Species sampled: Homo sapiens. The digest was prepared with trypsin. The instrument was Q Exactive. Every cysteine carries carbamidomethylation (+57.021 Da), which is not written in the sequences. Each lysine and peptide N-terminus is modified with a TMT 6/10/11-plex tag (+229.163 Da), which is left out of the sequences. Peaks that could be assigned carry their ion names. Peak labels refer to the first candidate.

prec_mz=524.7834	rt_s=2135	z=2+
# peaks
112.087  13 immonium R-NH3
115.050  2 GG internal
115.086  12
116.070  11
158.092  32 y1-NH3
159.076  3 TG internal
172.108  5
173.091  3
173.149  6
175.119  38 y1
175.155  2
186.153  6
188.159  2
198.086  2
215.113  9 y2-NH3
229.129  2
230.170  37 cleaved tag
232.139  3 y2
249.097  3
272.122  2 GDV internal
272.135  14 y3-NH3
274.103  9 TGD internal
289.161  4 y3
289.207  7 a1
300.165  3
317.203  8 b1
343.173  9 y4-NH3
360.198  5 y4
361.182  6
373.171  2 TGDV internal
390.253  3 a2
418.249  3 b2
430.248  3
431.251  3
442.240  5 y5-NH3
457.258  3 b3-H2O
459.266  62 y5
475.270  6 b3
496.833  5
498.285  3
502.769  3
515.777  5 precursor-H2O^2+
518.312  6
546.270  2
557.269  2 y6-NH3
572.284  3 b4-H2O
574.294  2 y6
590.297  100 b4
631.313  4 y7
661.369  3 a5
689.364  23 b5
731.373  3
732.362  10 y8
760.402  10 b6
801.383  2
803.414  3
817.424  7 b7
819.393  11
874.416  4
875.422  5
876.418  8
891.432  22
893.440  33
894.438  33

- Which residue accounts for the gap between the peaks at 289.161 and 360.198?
  Taking the difference yields 71.037, in agreement with alanine (A), residue mass 71.037.

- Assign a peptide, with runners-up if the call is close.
  STGDVAGGR 0.99